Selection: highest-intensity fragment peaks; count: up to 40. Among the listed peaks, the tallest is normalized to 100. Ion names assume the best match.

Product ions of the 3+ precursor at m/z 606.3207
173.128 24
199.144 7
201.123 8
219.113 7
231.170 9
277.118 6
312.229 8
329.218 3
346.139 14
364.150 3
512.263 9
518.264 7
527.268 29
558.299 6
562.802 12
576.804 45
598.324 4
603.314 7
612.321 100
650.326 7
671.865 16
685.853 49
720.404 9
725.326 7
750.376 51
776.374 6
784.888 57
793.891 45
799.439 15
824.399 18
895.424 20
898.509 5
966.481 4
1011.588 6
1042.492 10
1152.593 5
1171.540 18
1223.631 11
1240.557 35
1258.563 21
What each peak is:
  231.170 y2
  201.123 b2
  329.218 b3
  527.268 b10(2+)
  1152.593 b11
  576.804 b11(2+)
  1223.631 b12
  612.321 b12(2+)
  685.853 b13(2+)
  750.376 b14(2+)
  793.891 b15(2+)
  518.264 b10-H2O(2+)
  603.314 b12-H2O(2+)
  784.888 b15-H2O(2+)
  173.128 a2
  219.113 internal AF
  277.118 internal FE
  346.139 internal FES-H2O
  364.150 internal FES
Proposed sequence: SLKPSSSHTQVAFESIV (confidence 99%)
Mods: none; Formula: C80H129N21O27; Calculated mass: 1815.9367 Da; Explained intensity: 66%; Protein match: Probable alpha,alpha-trehalose-phosphate synthase [UDP-forming] 8 (TPS8, Q0WUI9); Organism: Arabidopsis thaliana; Observed mass: 1815.940 Da; Order not fixed by the main ion series: S1-L2, P4-Q10, I16-V17

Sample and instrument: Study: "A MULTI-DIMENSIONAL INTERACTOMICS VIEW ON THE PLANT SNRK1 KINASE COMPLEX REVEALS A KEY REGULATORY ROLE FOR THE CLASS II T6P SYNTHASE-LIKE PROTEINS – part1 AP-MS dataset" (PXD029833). The sample was prepared from Arabidopsis thaliana. The proteins were cleaved with trypsin.